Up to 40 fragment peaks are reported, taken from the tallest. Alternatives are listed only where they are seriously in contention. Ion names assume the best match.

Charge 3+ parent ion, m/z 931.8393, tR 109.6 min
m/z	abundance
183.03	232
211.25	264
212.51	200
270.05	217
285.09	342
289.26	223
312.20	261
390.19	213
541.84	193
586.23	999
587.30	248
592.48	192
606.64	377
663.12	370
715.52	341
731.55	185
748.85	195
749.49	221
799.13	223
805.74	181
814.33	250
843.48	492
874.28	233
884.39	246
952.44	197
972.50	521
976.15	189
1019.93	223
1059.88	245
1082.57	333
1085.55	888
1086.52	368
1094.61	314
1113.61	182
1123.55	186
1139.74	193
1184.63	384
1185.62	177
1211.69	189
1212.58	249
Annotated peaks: 285.09 -> b3, 289.26 -> y2, 390.19 -> y3, 586.23 -> y5, 587.30 -> y5 M+1, 663.12 -> b13++, 715.52 -> y6, 748.85 -> b15++, 805.74 -> b16++, 843.48 -> y7, 884.39 -> a9, 972.50 -> y8, 976.15 -> b19++, 1085.55 -> y9, 1086.52 -> y9 M+1, 1094.61 -> b11-H2O, 1184.63 -> y10, 1185.62 -> y10 M+1, 1211.69 -> b12
Candidate sequences:
* NGIVQTGELTVVLDGLVIEQEPVTNR, highly likely, 90%
Mods: none
Precursor mass error: +1.5 ppm
Bonds covered: 12 of 25
Measured neutral mass: 2792.496 Da
Residues the ladder does not order: N1-I3, V4-V12, D14-G15, P22-V23, N25-R26

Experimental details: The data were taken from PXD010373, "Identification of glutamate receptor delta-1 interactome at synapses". Species sampled: Mus musculus. Recorded for this sample: strain: Swiss; material: brain synaptic membrane fraction; time: postnatal day 15; extract: immunoprecipitation, on-bead tryptic digest. Peptides were generated by digestion with trypsin. Acquisition details: instrument Orbitrap Fusion Lumos, fragmentation HCD. Fragment m/z values are accurate only to about 0.5.